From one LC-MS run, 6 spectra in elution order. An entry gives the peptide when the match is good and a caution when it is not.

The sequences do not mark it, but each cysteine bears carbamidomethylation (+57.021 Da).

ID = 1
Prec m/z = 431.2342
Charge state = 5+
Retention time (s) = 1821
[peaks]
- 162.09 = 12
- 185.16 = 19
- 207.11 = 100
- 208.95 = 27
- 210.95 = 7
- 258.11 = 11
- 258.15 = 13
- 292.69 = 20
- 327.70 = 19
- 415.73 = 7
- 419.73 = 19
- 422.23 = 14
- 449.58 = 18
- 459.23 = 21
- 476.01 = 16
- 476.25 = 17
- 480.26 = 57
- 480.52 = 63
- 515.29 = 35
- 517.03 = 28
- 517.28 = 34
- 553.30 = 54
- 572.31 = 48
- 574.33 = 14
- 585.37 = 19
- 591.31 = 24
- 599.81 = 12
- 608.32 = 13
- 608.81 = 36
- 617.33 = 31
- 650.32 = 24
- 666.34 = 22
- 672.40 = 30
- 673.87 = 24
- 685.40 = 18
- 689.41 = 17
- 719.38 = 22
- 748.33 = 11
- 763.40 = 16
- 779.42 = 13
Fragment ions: 553.30 y9++, 617.33 y10++, 673.87 y11++, 449.58 y11+++, 476.25 y8-NH3++, 608.32 y10-H2O++, 608.81 y10-NH3++, 207.11 a2, 422.23 internal-HQR
Shortlist:
- SFGRGSTLIQHQRIHTGEK [60%]
- anything else [40%]

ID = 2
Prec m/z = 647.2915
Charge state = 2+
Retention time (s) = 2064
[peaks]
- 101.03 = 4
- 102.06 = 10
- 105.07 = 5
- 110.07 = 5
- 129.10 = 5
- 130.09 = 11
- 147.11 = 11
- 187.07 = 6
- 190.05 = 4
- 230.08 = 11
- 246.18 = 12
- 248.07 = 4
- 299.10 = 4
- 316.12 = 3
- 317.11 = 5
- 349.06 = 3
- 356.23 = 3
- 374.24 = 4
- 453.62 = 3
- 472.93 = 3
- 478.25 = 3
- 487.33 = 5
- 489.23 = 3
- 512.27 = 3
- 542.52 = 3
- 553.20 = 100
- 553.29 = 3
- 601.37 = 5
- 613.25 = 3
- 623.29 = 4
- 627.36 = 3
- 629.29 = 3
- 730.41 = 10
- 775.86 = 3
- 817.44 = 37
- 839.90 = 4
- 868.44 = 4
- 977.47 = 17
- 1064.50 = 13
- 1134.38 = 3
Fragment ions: 147.11 y1, 246.18 y2, 374.24 y3, 487.33 y4, 601.37 y5, 730.41 y6, 817.44 y7, 977.47 y8, 489.23 y8++, 1064.50 y9, 101.03 b1, 230.08 b2, 317.11 b3, 129.10 y1-H2O, 130.09 y1-NH3, 356.23 y3-H2O, 299.10 b3-H2O, 248.07 internal-SC, 102.06 immonium E
Shortlist:
- (carb)-GESCSENLQVK [99%]
Mods: carbamylation on the N-terminus
Chemical formula: C50H84N16O22S
Precursor mass error: +1.4 ppm
Bonds covered: 10 of 10
Order taken from the database: none

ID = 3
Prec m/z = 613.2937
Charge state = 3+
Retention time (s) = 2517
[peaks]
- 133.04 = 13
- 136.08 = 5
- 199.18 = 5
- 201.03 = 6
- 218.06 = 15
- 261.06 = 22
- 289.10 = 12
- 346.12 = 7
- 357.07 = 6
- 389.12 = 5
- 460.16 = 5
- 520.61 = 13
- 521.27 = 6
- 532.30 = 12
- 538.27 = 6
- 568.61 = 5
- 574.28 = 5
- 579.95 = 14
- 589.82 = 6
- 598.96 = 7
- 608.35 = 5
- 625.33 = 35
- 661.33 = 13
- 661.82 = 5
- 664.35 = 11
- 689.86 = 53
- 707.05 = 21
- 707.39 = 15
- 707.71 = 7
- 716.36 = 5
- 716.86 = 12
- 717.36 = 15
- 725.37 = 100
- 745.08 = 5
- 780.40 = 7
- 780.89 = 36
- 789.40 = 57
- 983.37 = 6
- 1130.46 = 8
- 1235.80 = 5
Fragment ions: 608.35 y5, 532.30 y9++, 589.82 y10++, 625.33 y11++, 689.86 y12++, 725.37 y13++, 789.40 y14++, 579.95 y15+++, 261.06 b2, 389.12 b3, 460.16 b4, 716.36 y13-H2O++, 716.86 y13-NH3++, 780.40 y14-H2O++, 780.89 y14-NH3++, 289.10 internal-CQ, 133.04 immonium C(cam)
Shortlist:
- (carb)-GCQAEADRAEVSRFAK [90%]
Mods: carbamylation on the N-terminus
Chemical formula: C74H120N26O27S
Precursor mass error: +3.0 ppm
Bonds covered: 8 of 15
Order taken from the database: R8-V11, S12-K16

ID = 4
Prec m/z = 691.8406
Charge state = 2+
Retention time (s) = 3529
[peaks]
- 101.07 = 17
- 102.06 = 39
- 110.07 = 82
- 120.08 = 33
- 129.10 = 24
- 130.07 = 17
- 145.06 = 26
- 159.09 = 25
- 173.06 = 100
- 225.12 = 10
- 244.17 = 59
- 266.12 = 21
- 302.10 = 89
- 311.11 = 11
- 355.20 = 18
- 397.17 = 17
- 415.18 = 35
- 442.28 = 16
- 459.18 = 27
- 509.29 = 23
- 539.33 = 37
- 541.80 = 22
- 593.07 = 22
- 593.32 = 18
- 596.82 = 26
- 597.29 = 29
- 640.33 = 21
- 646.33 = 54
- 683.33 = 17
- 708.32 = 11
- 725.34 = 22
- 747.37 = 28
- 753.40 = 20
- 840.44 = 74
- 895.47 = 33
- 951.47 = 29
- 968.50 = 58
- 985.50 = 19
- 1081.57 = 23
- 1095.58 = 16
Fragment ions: 244.17 y2, 509.29 y4, 640.33 y5, 753.40 y6, 840.44 y7, 968.50 y8, 173.06 b1, 302.10 b2, 415.18 b3, 129.10 y1-H2O, 355.20 y3-NH3, 951.47 y8-NH3, 596.82 y10-H2O++, 725.34 b6-H2O, 145.06 a1, 683.33 parent-NH3++, 266.12 internal-HQ, 397.17 internal-MHQ, 101.07 immonium Q, 102.06 immonium E, 110.07 immonium H
Shortlist:
- (carb)-EELQSLMHQPK [99%]
Mods: carbamylation on the N-terminus
Chemical formula: C58H95N17O20S
Precursor mass error: +0.5 ppm
Bonds covered: 8 of 10
Order taken from the database: H8-Q9, P10-K11

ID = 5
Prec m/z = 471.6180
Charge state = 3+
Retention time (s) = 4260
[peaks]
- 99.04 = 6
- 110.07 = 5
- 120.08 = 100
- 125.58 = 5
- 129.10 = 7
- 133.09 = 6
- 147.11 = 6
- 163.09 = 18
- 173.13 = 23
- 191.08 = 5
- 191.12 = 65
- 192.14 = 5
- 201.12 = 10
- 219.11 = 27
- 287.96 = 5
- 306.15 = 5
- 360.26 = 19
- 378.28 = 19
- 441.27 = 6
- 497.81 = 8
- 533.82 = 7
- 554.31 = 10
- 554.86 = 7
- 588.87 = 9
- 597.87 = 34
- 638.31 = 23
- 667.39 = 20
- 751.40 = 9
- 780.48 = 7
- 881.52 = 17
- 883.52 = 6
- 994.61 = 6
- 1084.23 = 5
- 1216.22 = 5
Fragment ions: 147.11 y1, 554.31 y4, 667.39 y5, 780.48 y6, 881.52 y7, 441.27 y7++, 994.61 y8, 497.81 y8++, 597.87 y10++, 219.11 b2, 306.15 b3, 129.10 y1-H2O, 588.87 y10-H2O++, 191.12 a2, 173.13 internal-SL-CO, 201.12 internal-SL, 110.07 immonium H, 120.08 immonium F
Shortlist:
- AFSLLTLLNRHK [99%]
Mods: none
Chemical formula: C65H109N19O16
Precursor mass error: +1.6 ppm
Bonds covered: 8 of 11
Order taken from the database: A1-F2, N9-H11

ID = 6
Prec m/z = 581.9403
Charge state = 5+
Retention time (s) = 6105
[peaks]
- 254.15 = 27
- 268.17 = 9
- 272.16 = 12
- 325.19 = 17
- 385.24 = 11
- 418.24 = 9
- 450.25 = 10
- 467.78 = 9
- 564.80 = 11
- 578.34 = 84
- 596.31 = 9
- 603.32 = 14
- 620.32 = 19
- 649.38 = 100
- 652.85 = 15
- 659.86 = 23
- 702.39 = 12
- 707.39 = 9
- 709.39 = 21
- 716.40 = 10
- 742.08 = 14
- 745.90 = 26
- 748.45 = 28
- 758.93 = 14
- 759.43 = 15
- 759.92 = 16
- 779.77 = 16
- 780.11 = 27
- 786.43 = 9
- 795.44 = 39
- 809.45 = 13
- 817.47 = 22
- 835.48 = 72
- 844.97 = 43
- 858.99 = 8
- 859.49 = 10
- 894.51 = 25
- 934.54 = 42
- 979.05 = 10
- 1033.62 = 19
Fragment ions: 578.34 y5, 649.38 y6, 325.19 y6++, 748.45 y7, 835.48 y8, 418.24 y8++, 934.54 y9, 467.78 y9++, 1033.62 y10, 742.08 y20+++, 779.77 y21+++, 817.47 y22+++, 254.15 internal-LAS-H2O, 272.16 internal-LAS, 385.24 internal-LASI, 780.11 y21+++ iso1
Shortlist:
- ALASILLQDHIRDLDVVVVSVAGAFRK [90%]
Mods: none
Chemical formula: C131H221N37O37
Precursor mass error: +3.5 ppm
Bonds covered: 9 of 26
Order taken from the database: A1-I5, Q8-V17, G23-K27

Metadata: The sample comes from Homo sapiens. Recorded for this sample: strain: U2OS; extract: His10-SUMO-2 conjugate purification (denaturing). The proteins were cleaved with trypsin. Fragmentation: HCD.